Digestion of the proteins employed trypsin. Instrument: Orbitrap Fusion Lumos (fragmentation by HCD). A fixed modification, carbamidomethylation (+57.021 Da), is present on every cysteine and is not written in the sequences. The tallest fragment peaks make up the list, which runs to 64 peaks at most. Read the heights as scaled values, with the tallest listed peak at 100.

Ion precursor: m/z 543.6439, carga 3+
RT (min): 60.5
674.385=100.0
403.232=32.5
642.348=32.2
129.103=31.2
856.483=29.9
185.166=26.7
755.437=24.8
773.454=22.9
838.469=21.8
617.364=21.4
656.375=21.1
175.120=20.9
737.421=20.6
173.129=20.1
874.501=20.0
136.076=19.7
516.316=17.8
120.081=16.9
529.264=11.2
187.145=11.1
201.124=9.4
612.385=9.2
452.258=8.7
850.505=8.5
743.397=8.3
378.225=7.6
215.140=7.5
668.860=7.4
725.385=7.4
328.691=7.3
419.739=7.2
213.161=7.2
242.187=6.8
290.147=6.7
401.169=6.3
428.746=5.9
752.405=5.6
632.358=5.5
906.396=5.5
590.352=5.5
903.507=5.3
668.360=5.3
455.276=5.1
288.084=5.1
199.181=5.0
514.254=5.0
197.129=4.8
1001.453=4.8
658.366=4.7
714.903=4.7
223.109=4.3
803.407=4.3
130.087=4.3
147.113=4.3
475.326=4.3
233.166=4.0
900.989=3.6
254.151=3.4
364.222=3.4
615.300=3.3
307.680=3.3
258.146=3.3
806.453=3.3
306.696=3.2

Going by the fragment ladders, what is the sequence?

Precursor record: m/z 543.6439 | charge 3+ | neutral mass 1627.910 Da.

y series, reading in from the C-terminus, initial value water plus a proton (19.018):
y1 175.120: +156.102 = R
y2 290.147: +115.027 = D
y3 403.232: +113.085 = L/I
y4 516.316: +113.084 = L/I
y5 617.364: +101.048 = T
y6 674.385: +57.021 = G
y7 773.454: +99.069 = V
y8 874.501: +101.047 = T
The whole peptide (MH+) lies 754.42 above the last y ion, matching an unread stretch

b series, read from the N-terminus, beginning at a proton (1.007):
b2 242.187: +241.180 = maybe K + L/I; order not shown
b ion 529.264: +287.077 = an unread stretch
b ion 642.348: +113.084 = L/I
b ion 755.437: +113.089 = L/I
b ion 856.483: +101.046 = T

Reading, N- to C-terminus: [241.180 Da][287.077 Da]LLTVGTLLDR (unresolved stretches are given as masses). Read L as L or I.

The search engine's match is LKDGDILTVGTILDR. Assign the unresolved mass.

The gap of 241.180 is LK, calculated 241.179.
The gap of 287.077 is DGD, calculated 287.075.
Whole peptide: calculated 1627.914 Da, measured 1627.910.

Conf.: very high, 99%
Fragment annotation: internal TV-CO 173.129, y1 175.120, internal LT-CO 187.145, internal LT-H2O 197.129, internal TV 201.124, internal LT 215.140, b2 242.187, internal TVG 258.146, internal DGD 288.084, y2 290.147, y6-H2O++ 328.691, internal DGDI 401.169, y3 403.232, b8-H2O++ 419.739, b8++ 428.746, y4 516.316, b5 529.264, y5 617.364, b6 642.348, y6-H2O 656.375, y6 674.385, b7-H2O 737.421, b7 755.437, y7 773.454, b8-H2O 838.469, b8 856.483, y8 874.501